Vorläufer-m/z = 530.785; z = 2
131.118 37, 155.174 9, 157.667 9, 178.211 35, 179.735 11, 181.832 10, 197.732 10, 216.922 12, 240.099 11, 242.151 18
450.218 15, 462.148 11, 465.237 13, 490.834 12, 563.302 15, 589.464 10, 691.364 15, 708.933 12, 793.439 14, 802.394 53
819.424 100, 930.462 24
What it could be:
- LQQQLSSEK (confidence 0.99)
Elemental formula: C44H77N13O17
Theoretical neutral mass: 1059.5560 Da
Intensity explained: 56%
Backbone bonds with an ion: 4 of 8
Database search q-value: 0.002
From protein: Centromere-associated protein E-like isoform X1 (LOC113505257, A0A7E5WSC0)
Residues: 1390-1398
Organism: Trichoplusia ni
Order taken from the database: L1-Q2, S6-K9
Annotated peaks:
131.118 37 = ?, 155.174 9 = ?, 157.667 9 = ?, 178.211 35 = ?, 179.735 11 = ?, 181.832 10 = ?, 197.732 10 = ?, 216.922 12 = ?, 240.099 11 = ?, 242.151 18 = b2
450.218 15 = y4, 462.148 11 = ?, 465.237 13 = y8-H2O 2+, 490.834 12 = ?, 563.302 15 = y5, 589.464 10 = ?, 691.364 15 = y6, 708.933 12 = ?, 793.439 14 = ?, 802.394 53 = y7-NH3
819.424 100 = y7, 930.462 24 = y8-NH3

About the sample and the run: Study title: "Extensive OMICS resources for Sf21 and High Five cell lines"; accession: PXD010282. Organisms in this study: Spodoptera frugiperda and Trichoplusia ni. Sample details: strain: High Five; material: cells; extract: tryptic peptides, high pH reversed-phase prefractionated; method: MaxQuant Andromeda peak list, HCD FTMS. The proteins were cleaved with trypsin. Fragment peaks have been charge-reduced to 1+ wherever their charge could be determined.